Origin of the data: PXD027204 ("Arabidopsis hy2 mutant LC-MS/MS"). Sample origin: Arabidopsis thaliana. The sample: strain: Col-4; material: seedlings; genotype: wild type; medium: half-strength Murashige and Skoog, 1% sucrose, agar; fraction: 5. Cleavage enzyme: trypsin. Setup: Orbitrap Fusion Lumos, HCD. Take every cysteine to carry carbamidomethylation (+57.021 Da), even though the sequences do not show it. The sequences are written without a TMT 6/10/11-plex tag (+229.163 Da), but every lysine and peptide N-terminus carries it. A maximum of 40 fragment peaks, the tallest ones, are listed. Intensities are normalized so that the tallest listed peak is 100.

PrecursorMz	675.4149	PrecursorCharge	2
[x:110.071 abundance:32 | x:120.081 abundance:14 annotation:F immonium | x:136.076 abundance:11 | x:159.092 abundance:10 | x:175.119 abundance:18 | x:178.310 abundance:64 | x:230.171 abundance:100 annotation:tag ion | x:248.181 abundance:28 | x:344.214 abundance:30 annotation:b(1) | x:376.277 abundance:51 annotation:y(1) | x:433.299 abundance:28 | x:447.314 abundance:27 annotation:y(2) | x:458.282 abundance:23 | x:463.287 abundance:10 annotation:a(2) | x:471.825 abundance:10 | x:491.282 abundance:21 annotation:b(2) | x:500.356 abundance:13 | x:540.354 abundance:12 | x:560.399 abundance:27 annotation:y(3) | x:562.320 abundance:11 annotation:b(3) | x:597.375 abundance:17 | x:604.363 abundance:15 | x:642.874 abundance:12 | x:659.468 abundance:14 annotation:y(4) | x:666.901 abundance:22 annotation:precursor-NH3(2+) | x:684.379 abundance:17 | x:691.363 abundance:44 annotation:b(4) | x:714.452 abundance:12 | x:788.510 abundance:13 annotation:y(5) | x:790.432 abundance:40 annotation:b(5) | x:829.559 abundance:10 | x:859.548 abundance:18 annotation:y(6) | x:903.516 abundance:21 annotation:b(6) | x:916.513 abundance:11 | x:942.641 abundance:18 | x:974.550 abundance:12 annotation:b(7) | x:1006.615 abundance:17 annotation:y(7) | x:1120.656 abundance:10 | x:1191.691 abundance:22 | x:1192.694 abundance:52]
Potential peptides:
#1 NFAEVIAK (99%)
Molecular formula: C57[13C]8H106N12[15N]2O16
Mass error: +2.4 ppm
Cleavages seen: 7 of 7
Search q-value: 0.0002
Residues the ladder does not order: none